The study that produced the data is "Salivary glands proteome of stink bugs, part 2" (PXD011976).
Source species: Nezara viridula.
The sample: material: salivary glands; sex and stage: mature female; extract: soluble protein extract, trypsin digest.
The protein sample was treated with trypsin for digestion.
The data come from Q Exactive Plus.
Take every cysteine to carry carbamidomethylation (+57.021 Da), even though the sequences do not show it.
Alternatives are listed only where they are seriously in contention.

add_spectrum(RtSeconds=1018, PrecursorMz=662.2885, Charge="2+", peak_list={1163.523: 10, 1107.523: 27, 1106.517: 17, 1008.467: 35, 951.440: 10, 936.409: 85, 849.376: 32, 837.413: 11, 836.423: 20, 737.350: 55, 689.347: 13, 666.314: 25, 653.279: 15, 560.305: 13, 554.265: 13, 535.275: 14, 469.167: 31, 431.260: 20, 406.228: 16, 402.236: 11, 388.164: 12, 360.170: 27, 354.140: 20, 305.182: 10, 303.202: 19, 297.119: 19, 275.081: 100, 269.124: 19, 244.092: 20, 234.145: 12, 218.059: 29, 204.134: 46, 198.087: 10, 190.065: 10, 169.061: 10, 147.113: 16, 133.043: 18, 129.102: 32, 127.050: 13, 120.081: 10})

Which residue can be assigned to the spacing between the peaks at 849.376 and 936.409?
The interval measures 87.033 and matches serine (S), residue mass 87.032.

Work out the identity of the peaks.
{"147.113": "y1 +K", "204.134": "y2 +G", "303.202": "y3 +V", "431.260": "y5 +GA", "560.305": "y6 +E", "689.347": "y7 +E", "849.376": "y8 +C", "936.409": "y9 +S", "1106.517": "y11 +GL", "218.059": "b2 +CG", "275.081": "b3 +G", "388.164": "b4 +L", "129.102": "y1-H2O", "133.043": "a1", "190.065": "a2", "360.170": "a4", "653.279": "prec-H2O++"}

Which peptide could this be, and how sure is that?
CGGLSCEEGAVGK (very high, 99%)

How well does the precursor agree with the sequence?
Computed m/z 662.2870, giving +2.2 ppm error.

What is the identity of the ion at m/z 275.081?
The peak at m/z 275.081 comes from b3, that is, the first 3 residues (CGG), charge 1+.

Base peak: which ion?
That's b3 at m/z 275.081, in other words the first 3 residues (CGG), charge 1+.